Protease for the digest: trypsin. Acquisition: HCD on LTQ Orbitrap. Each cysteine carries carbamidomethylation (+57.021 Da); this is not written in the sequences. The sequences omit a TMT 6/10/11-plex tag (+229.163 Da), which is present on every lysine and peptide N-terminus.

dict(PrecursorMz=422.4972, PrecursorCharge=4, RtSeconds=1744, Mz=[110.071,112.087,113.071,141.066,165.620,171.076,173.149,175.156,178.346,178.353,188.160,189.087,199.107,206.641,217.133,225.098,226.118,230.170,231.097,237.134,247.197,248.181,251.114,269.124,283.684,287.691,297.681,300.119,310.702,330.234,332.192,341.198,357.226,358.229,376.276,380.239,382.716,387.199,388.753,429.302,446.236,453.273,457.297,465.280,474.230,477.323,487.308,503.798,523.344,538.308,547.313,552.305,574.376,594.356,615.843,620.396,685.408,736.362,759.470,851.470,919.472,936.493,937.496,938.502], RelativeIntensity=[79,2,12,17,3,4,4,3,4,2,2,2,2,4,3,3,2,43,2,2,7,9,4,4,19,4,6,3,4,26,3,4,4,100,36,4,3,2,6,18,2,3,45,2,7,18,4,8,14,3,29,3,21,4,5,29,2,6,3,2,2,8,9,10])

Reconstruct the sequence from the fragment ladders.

Precursor record: m/z 422.4972 | charge 4+ | neutral mass 1685.960 Da.

y ions in order from the C-terminus, measured from water plus a proton (19.018):
y1 376.276: +357.258 = K(+229.16)
y2 523.344: +147.068 = F
y3 620.396: +97.052 = P
Last y ion to whole peptide (MH+): 1066.57 = a stretch that the mass alone does not identify

In the b series, reading runs from the N-terminus and begins at a proton (1.007):
b1 358.229: +357.222 = Q with the terminal +229.16
b2 457.297: +99.068 = V
b3 594.356: +137.059 = H

Given the precursor mass, the b ion at 594.356 and the y ion at 620.396 break bonds that are 473.22 apart: a stretch that the mass alone does not identify

What the steps support is QVH[473.22 Da]PFK; they leave the rest open.

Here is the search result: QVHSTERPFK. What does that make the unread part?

473.22: STER, 473.223 by calculation
The whole peptide comes to 1685.962 Da, against 1685.960 measured.

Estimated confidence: secure, 99%
Ion assignments:
110.071 → immonium H
112.087 → immonium R-NH3
171.076 → internal-ST-H2O
189.087 → internal-ST
225.098 → internal-HS
230.170 → cleaved tag
231.097 → internal-TE
237.134 → internal-VH
297.681 → b3++
310.702 → y3++
330.234 → a1
332.192 → b4-H2O++
341.198 → b4++
358.229 → b1
376.276 → y1
380.239 → y4-NH3++
382.716 → b5-H2O++
387.199 → internal-TER
388.753 → y4++
429.302 → a2
453.273 → y5++
457.297 → b2
474.230 → internal-STER
503.798 → y6++
523.344 → y2
538.308 → y7-H2O++
547.313 → y7++
594.356 → b3
615.843 → y8++
620.396 → y3
759.470 → y4-NH3